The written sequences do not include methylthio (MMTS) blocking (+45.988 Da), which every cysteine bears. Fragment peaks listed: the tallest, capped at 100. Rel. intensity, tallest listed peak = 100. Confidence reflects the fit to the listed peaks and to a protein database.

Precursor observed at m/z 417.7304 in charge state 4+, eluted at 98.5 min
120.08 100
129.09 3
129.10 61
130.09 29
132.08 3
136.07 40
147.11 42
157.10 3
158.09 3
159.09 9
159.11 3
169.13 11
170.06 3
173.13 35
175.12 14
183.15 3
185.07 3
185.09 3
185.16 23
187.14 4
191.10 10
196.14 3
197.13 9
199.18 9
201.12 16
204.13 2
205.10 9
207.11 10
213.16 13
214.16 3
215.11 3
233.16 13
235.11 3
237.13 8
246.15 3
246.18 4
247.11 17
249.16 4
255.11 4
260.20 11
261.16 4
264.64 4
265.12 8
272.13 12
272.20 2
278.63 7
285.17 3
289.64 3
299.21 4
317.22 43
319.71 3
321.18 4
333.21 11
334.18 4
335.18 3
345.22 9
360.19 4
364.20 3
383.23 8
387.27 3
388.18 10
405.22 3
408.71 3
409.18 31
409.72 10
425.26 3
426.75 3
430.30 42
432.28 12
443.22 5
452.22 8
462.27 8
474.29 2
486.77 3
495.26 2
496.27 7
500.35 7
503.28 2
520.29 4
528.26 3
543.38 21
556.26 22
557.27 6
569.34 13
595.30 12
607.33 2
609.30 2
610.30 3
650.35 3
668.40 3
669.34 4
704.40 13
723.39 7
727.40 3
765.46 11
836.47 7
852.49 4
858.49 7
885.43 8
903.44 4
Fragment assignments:
ion	m/z
Imm-F	120.08
y(1)-H2O	129.10
y(1)-NH3	130.09
y(1)	147.11
b(3)(2+)	205.10
y(2)	246.18
b(2)-NH3	255.11
b(2)	272.13
b(4)(2+)	278.63
y(5)(2+)	285.17
y(3)	333.21
int(PVH)	334.18
b(5)(2+)	335.18
y(7)(2+)	383.23
b(6)(2+)	408.71
b(3)	409.18
y(8)(2+)	426.75
y(4)	432.28
b(7)-H2O(2+)	443.22
b(7)(2+)	452.22
int(PVHVS)	520.29
a(4)	528.26
b(4)	556.26
y(5)	569.34
b(10)-NH3(2+)	610.30
y(6)	668.40
b(5)	669.34
y(7)	765.46
y(8)	852.49
b(7)-H2O	885.43
b(7)	903.44
Rank 1: DRHFLFSPVHVSVK - 0.99
Monoisotopic mass: 1666.8944 Da
Cleavages seen: 12 of 13
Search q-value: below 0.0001
Protein match: Sterol esterase 1 (YEH1, Q07804)
Taxon: Saccharomyces cerevisiae
Residues whose order the peaks leave open: D1-R2

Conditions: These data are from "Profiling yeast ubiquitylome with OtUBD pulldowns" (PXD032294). The sample was prepared from Saccharomyces cerevisiae. Recorded for this sample: material: whole cell lysate, affinity pulldown eluate; medium: YPD; time: mid-exponential phase. Proteins were digested with trypsin. The spectra were recorded on Q Exactive.